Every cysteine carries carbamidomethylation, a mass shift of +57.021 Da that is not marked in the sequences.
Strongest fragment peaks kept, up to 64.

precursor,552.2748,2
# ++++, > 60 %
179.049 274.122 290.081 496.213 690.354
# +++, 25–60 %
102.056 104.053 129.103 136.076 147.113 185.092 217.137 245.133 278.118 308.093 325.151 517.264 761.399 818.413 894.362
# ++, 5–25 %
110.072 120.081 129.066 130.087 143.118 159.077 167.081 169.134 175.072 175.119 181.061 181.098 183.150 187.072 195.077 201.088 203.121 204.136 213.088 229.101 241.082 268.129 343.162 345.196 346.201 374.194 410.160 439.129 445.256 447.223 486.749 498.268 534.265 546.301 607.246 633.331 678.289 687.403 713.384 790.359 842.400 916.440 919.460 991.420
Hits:
#1 (+42.01)-AATGAGSTGAAAR, near certain, 99%
Modified residues: acetylation on the N-terminus | Chemical formula: C43H74N16O18 | Monoisotopic mass: 1102.5367 Da | Mass error: -1.5 ppm | Share of listed intensity explained: 23% | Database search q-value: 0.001 | Protein: Centrosomal protein of 97 kDa (CEP97, A0A8V0XK50) | Organism: Gallus gallus | Residues whose order the peaks leave open: A1-A2, G9-A12
Peaks accounted for: 167.081 is b2-H2O | 175.119 is y1 | 185.092 is b2 | 268.129 is b3-H2O | 325.151 is b4-H2O | 343.162 is b4 | 445.256 is y5 | 486.749 is y12-H2O++ | 546.301 is y6 | 633.331 is y7 | 690.354 is y8 | 761.399 is y9 | 818.413 is y10 | 919.460 is y11

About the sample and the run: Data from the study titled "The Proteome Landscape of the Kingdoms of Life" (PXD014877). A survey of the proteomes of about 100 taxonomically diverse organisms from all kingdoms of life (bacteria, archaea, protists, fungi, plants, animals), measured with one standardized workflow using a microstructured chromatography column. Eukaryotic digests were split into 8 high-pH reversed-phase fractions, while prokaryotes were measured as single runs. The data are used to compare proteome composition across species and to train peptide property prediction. Peptides were produced with trypsin as the protease. MS2 spectra: HCD, acquired on Q Exactive.